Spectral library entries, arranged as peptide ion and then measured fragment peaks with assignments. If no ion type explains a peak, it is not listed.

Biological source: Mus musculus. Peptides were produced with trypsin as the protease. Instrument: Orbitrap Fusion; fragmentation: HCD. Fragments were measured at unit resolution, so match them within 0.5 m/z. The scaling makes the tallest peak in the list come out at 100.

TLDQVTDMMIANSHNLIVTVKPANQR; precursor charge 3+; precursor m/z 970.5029
175.2 [12] <y1+>
187.2 [31] <a2+>
215.2 [18] <b2+>
330.3 [10] <b3+>
400.3 [42] <y3-NH3+>
458.3 [14] <b4+>
557.4 [14] <b5+>
585.4 [33] <y5+>
586.4 [11] <y5+ isotope>
713.5 [17] <y6+>
745.6 [11] <y13++>
846.3 [17] <y15++>
881.7 [31] <y16++>
913.6 [20] <y8+>
938.3 [48] <y17++>
1003.8 [26] <y18++>
1012.7 [19] <y9+>
1125.7 [20] <y10+>
1126.8 [43] <y20++>
1177.4 [100] <y21++>
1238.7 [10] <y11+>
1290.9 [9] <y23++>
1348.4 [19] <y24++>
Confidence: confident

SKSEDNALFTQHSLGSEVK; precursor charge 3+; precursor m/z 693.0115
129.2 [100] <y1-H2O+>
147.1 [25] <y1+>
198.1 [14] <b2-H2O+>
216.2 [42] <b2+>
246.2 [21] <y2+>
303.2 [6] <b3+>
519.3 [9] <y5+>
543.4 [12] <y10++>
719.4 [18] <y7+>
720.4 [10] <y7+ isotope>
766.0 [12] <y14++>
823.7 [11] <y15++>
856.5 [22] <y8+>
916.6 [21] <b17++>
922.6 [13] <y17-H2O++>
931.7 [63] <y17++>
1085.6 [12] <y10+>
1086.6 [8] <y10+ isotope>
1232.6 [12] <y11+>
1233.6 [7] <y11+ isotope>
Confidence: confident

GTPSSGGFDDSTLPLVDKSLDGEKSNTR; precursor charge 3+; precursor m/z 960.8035
157.0 [7] <y1-H2O+>
159.0 [5] <b2+>
175.1 [4] <y1+>
276.2 [4] <y2+>
675.5 [5] <y12++>
791.4 [11] <y7+>
829.8 [10] <y15++>
846.8 [12] <y24+++>
902.3 [17] <y26-H2O+++>
908.3 [100] <y26+++>
954.9 [14] <precursor-H2O+++>
1038.3 [13] <y19++>
1088.7 [6] <y10-H2O+>
1095.8 [15] <y20++>
1197.8 [17] <y22++>
1225.9 [9] <y23++>
1269.9 [23] <y24++>
1313.3 [13] <y25++>
1319.7 [4] <b14+>
Confidence: confident